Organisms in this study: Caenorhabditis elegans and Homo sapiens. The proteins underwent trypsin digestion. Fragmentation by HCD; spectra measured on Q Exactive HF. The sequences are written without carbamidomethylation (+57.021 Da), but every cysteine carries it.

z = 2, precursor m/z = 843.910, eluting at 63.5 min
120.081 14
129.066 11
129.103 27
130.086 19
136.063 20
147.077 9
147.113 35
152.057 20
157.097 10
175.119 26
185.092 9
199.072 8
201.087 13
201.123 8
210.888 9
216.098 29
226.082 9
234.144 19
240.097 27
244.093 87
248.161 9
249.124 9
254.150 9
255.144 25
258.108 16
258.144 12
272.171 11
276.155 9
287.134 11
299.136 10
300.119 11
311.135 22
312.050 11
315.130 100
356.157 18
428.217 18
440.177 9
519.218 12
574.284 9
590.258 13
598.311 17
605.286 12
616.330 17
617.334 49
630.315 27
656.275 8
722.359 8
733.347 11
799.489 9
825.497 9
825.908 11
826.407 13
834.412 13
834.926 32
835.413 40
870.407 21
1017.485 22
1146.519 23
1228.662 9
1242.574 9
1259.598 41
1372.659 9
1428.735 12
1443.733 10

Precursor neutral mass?
1685.805 Da, the result of (m/z minus 1.00728) times 2.

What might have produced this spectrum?
#1 NEAILEFHQNEQSK - 0.99

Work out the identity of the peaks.
immonium F (120.081) | y1-H2O (129.103) | y1-NH3 (130.086) | y1 (147.113) | internal-EA (201.087) | a2 (216.098) | b2-H2O (226.082) | y2 (234.144) | internal-EQ-H2O (240.097) | b2 (244.093) | internal-EQ (258.108) | a3 (287.134) | b3 (315.130) | b4 (428.217) | y5 (605.286) | y10^2 (630.315) | y12^2 (722.359) | y6 (733.347) | y7 (870.407) | y8 (1017.485) | y9 (1146.519) | y10-NH3 (1242.574) | y10 (1259.598) | y11 (1372.659) | y12 (1443.733)

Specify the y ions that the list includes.
y1, y2, y5, y6, y7, y8, y9, y10, y11 and y12.

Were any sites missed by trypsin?
No missed sites.